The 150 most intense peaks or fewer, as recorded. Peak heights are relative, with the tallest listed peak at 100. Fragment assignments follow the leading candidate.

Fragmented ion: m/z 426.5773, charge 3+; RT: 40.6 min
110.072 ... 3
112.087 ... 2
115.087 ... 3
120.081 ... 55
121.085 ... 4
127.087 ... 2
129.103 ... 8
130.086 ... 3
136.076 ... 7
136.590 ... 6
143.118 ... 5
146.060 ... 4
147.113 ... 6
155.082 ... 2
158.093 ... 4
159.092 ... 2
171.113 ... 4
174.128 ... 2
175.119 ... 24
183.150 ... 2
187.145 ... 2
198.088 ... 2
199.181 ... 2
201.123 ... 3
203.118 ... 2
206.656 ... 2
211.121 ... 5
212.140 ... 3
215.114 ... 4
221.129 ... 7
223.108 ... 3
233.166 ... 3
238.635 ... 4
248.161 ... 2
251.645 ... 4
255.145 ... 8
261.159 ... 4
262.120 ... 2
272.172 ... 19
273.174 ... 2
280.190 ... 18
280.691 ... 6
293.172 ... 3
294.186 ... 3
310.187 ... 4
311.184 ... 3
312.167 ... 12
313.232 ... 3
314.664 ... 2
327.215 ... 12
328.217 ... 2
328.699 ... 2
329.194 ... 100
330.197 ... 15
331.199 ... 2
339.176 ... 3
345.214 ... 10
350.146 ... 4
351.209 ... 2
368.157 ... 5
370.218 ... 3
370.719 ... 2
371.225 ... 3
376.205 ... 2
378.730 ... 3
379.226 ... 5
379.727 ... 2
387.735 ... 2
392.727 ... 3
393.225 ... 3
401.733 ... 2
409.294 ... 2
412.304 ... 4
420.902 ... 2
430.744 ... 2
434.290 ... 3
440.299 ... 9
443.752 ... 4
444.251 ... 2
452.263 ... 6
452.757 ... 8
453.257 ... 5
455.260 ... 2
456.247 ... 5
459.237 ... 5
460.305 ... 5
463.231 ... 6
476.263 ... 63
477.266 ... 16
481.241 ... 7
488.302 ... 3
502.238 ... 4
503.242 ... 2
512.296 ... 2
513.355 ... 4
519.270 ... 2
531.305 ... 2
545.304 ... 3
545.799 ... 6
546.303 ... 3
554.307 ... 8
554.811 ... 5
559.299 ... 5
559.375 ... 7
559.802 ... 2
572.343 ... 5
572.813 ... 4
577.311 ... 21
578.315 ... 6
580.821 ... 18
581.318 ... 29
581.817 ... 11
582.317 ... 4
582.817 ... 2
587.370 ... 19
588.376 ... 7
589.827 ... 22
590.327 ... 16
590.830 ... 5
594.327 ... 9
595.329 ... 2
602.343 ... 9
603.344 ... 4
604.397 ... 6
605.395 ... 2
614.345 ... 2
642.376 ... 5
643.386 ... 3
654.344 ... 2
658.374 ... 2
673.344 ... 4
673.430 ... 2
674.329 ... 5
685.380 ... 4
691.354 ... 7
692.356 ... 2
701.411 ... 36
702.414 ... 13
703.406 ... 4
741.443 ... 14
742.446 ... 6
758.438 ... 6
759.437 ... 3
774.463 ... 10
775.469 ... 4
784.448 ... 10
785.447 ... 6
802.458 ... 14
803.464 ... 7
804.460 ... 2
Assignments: y1+ = 175.119 | y2+ = 272.172 | y2++ = 136.590 | y3+ = 329.194 | y4+ = 476.263 | y4++ = 238.635 | y5+ = 577.311 | y6+ = 691.354 | y9++ = 554.307 | y10++ = 589.827 | b2+ = 171.113 | b3+ = 327.215 | b4+ = 440.299 | b5+ = 587.370 | b5++ = 294.186 | b6+ = 701.411 | b6++ = 351.209 | b7+ = 802.458 | b7++ = 401.733 | y1-NH3+ = 158.093 | y2-NH3+ = 255.145 | y3-H2O+ = 311.184 | y3-NH3+ = 312.167 | y4-NH3+ = 459.237 | y5-H2O+ = 559.299 | y6-H2O+ = 673.344 | y6-NH3+ = 674.329 | y9-H2O++ = 545.304 | y9-NH3++ = 545.799 | y10-H2O++ = 580.821 | y10-NH3++ = 581.318 | b3-NH3+ = 310.187 | b4-NH3++ = 212.140 | b7-H2O+ = 784.448 | b7-H2O++ = 392.727 | a2+ = 143.118 | a4+ = 412.304 | a5+ = 559.375 | a7+ = 774.463 | prec-NH3+++ = 420.902 | int GP-CO = 127.087 | int GP = 155.082 | int IF-CO = 233.166 | int IF = 261.159 | int FN = 262.120 | int ARIF = 488.302 | int RIFN = 531.305 | imm. R-NH3 = 112.087 | imm. F = 120.081 | imm. F M+1 = 121.085 | y2+ M+1 = 273.174 | b3+ M+1 = 328.217 | y3+ M+1 = 330.197 | y3+ M+2 = 331.199 | y4+ M+1 = 477.266 | y9-NH3++ M+1 = 546.303 | y9++ M+1 = 554.811 | y5+ M+1 = 578.315 | y10-NH3++ M+1 = 581.817 | y10-NH3++ M+2 = 582.317 | y10-NH3++ M+3 = 582.817 | b5+ M+1 = 588.376 | y10++ M+1 = 590.327 | y10++ M+2 = 590.830 | y6+ M+1 = 692.356 | b6+ M+1 = 702.414 | a7+ M+1 = 775.469 | b7-H2O+ M+1 = 785.447 | b7+ M+1 = 803.464
Leading candidate: VARIFNTFGPR - 99%
Modifications: none
Calculated mass: 1276.7040 Da
Mass error: +4.7 ppm
Explained intensity: 69%
Backbone bonds with an ion: 10 of 10
Protein match: UDP-glucuronic acid decarboxylase 1 (UXS1, Q8NBZ7)
Location: 255-265
Protein's organism: Homo sapiens
Order taken from the database: none

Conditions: In terms of species, the sample is from Homo sapiens. Protease: trypsin. The peptide ions were fragmented by HCD.